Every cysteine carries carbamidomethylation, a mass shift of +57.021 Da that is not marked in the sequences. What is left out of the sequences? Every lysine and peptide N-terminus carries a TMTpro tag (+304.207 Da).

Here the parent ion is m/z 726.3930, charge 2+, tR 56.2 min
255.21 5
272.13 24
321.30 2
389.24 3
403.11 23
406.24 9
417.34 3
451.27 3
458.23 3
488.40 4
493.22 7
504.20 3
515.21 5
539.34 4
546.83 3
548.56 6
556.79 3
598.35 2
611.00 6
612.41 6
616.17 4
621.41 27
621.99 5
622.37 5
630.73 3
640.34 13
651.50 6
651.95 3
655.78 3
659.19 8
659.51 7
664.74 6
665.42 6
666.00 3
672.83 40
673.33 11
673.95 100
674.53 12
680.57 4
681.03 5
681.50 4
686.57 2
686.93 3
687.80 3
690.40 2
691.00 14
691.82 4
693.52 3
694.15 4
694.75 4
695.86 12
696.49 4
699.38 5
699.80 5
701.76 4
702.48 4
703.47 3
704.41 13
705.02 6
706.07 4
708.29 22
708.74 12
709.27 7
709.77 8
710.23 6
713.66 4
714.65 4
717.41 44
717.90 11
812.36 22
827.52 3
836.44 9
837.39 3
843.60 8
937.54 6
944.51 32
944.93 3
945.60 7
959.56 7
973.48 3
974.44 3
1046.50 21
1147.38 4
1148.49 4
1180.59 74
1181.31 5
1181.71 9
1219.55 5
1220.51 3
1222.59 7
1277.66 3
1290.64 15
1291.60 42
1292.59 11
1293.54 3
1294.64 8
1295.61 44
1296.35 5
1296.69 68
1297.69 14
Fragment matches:
m/z 1180.59: b9
m/z 717.41: precursor-18(2+)
m/z 272.13: y2
m/z 812.36: y8
m/z 1046.50: y10
m/z 640.34: b3
m/z 406.24: b1
m/z 836.44: b5
m/z 959.56: y9
m/z 493.22: b2
m/z 612.41: a3
m/z 937.54: b6
m/z 515.21: y5
m/z 255.21: y2-17
m/z 837.39: b5 isotope
m/z 1277.66: b10
m/z 458.23: y4
m/z 598.35: y6-18
Matches:
- TSFPVTGGEPR, 0.99
Modifications: only the fixed ones
Molecular formula: C58[13C]7H103N15[15N]2O20
Theoretical neutral mass: 1450.7741 Da
Mass error: -1.8 ppm
Explained intensity: 25%
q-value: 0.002
Protein: Siderophore biosynthesis non-ribosomal peptide synthetase modules, Bacillibactin synthetase component F (KY5_0487c, A0A291Q1Y7)
Residues: 1369-1379
Species: Streptomyces formicae
Measured neutral mass: 1450.771 Da

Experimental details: Source organism: Streptomyces formicae. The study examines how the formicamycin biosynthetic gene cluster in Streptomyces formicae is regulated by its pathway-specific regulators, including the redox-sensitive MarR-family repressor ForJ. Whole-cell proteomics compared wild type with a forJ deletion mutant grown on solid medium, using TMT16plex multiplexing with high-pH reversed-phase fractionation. Conditions of this sample: material: whole-cell biomass; medium: SFM agar; time: 5 days growth. Proteolysis: trypsin. Note that the data were acquired on Orbitrap Eclipse with CID fragmentation. Fragment tolerance: 0.5 m/z.